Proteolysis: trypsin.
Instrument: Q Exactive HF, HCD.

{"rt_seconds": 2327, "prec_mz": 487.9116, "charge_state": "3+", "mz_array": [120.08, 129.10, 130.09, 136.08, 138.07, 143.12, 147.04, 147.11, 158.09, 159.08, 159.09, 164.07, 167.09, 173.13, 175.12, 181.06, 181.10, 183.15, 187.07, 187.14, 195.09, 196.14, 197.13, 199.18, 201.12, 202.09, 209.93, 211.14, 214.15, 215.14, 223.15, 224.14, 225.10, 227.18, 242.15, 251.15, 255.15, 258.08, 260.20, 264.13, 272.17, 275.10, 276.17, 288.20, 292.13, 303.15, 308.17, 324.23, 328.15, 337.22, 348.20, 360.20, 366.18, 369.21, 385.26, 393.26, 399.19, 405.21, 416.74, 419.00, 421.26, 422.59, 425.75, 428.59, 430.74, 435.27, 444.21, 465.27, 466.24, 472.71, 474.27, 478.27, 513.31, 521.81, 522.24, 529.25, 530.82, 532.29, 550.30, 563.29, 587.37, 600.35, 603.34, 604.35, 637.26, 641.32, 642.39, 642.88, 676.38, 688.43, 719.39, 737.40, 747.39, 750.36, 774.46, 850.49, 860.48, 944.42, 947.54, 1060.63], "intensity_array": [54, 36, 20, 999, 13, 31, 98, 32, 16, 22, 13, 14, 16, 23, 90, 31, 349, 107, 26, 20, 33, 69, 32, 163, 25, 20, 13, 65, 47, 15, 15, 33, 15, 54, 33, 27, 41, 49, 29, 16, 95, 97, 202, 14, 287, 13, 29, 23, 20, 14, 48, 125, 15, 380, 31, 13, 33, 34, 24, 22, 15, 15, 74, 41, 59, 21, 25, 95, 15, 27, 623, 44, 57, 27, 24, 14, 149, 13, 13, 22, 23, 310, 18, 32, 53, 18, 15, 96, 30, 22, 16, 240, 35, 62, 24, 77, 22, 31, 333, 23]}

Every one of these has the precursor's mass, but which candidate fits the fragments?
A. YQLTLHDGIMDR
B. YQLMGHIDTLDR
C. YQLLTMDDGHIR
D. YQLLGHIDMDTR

YQLLGHIDMDTR, option D. b and y ions matched: 4 for A, 4 for B, 7 for C and 11 for D.

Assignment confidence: near certain, 99%
Peak assignments:
136.08  immonium Y
158.09  y1-NH3+
175.12  y1+
264.13  a2+
275.10  b2-NH3+
276.17  y2+
292.13  b2+
308.17  int. LGH
366.18  int. HID
405.21  b3+
421.26  int. LLGH
444.21  y7++
472.71  y8++
522.24  y4+
529.25  y9++
637.26  y5+
641.32  y11-NH3++
750.36  y6+
944.42  y8+